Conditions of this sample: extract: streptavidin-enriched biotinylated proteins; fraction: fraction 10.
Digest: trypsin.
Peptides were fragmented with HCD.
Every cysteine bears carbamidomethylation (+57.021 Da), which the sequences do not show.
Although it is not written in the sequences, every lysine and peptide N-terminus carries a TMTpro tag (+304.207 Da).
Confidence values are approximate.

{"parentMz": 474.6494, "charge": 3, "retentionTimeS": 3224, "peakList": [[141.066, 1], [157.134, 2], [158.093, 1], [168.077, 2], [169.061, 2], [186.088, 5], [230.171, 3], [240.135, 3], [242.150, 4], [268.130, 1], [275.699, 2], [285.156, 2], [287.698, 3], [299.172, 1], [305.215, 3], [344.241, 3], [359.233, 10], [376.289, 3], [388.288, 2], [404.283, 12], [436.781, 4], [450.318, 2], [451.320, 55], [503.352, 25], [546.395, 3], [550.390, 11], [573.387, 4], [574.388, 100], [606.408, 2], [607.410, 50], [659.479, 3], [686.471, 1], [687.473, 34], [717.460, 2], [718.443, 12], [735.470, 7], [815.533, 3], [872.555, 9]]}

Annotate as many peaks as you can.
451.320 -> y1+ +K, 550.390 -> y2+ +V, 275.699 -> y2++, 607.410 -> y3+ +G, 735.470 -> y4+ +Q, 404.283 -> b1+ +V, 503.352 -> b2+ +V, 574.388 -> b3+ +A, 687.473 -> b4+ +I, 815.533 -> b5+ +Q, 872.555 -> b6+ +G, 717.460 -> y4-H2O+, 718.443 -> y4-NH3+, 376.289 -> a1+, 546.395 -> a3+, 659.479 -> a4+, 158.093 -> int. QG-CO, 186.088 -> int. QG, 242.150 -> int. IQ, 285.156 -> int. QGV, 299.172 -> int. IQG, 305.215 -> intact tag

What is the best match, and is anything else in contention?
VVAIQGVK
Posterior probability: 0.99

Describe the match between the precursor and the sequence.
The calculated value is m/z 474.6494, and the resulting error is +0.1 ppm.

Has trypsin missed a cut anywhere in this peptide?
No.

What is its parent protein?
Fibroblast growth factor 14 (Fgf14, P70379), residues 113 to 120; it is shared, with other genes numbering 1.

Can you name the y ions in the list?
y1, y2, y3 and y4.